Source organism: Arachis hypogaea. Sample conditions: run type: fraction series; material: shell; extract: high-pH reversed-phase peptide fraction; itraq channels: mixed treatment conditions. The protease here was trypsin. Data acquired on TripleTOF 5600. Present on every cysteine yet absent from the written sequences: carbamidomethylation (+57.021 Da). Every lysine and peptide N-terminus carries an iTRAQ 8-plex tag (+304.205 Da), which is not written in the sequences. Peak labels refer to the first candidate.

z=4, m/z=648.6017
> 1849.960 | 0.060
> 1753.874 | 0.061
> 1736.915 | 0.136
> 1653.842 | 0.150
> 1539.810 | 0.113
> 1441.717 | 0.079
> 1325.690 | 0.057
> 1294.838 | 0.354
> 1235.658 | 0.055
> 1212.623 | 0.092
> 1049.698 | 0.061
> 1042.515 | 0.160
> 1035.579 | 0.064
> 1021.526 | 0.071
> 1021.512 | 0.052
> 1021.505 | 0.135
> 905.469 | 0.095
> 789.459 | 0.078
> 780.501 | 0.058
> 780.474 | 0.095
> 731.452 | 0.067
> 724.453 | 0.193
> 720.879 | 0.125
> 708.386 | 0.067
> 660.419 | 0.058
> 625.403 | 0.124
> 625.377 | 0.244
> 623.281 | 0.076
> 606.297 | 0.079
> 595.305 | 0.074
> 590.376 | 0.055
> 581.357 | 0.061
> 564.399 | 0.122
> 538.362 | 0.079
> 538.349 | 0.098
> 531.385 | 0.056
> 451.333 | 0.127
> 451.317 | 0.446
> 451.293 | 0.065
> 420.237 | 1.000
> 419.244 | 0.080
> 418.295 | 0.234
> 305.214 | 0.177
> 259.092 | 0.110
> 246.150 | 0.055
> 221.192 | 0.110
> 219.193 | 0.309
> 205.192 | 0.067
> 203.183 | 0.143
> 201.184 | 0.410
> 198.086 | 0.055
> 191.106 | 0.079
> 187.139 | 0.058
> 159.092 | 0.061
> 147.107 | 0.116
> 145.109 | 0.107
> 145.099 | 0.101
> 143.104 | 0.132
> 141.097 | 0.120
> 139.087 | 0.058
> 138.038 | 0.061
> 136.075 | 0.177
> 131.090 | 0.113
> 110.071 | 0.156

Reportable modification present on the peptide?
No, none to report.

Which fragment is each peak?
{"imm. H": 110.071, "imm. Y": 136.075, "whole tag": 305.214, "b(1)": 420.237, "y(1)": 451.317, "y(2)": 538.349, "y(3)": 625.377, "b(10) 2+": 720.879, "y(4)": 724.453, "b(5)": 905.469, "y(7)-NH3": 1035.579, "b(6)": 1042.515, "b(8)": 1212.623, "b(9)": 1325.690, "b(11)": 1539.810, "b(12)": 1653.842, "b(13)-H2O": 1736.915, "b(14)-H2O": 1849.960}

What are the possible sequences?
1. DPPYQHIGIDVNTLVSSK	secure

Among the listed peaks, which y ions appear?
y1, y2, y3 and y4.

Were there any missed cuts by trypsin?
None were missed.